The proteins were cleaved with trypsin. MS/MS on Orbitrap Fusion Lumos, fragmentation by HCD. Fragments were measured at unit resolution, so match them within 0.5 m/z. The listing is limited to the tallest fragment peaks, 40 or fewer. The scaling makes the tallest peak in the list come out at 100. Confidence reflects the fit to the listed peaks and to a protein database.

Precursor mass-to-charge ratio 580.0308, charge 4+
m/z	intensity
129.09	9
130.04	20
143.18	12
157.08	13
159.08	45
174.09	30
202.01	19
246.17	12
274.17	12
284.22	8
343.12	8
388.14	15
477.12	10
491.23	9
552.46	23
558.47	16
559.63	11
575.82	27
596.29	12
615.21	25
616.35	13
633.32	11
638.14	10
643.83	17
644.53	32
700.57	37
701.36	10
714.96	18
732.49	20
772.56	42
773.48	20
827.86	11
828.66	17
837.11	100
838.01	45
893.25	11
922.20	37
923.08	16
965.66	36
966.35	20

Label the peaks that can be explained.
129.09  y1-H2O
130.04  y1-NH3
159.08  Imm-W
174.09  a2
202.01  b2
388.14  b3
477.12  y11+++
491.23  y8++
558.47  y13+++
575.82  precursor-H2O++++
596.29  y14+++
615.21  y15+++
633.32  y10++
714.96  y11++
772.56  y12++
837.11  y13++
893.25  y14++
922.20  y15++
965.66  y16++

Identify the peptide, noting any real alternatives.
NSWSGIEDYFHHLDRELAK
Assignment confidence: confident, 99%

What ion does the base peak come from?
That peak, m/z 837.11, is y13++: the last 13 residues (EDYFHHLDRELAK), charge 2+.

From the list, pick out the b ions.
b2 and b3.

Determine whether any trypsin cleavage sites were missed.
1, C-terminal to R15.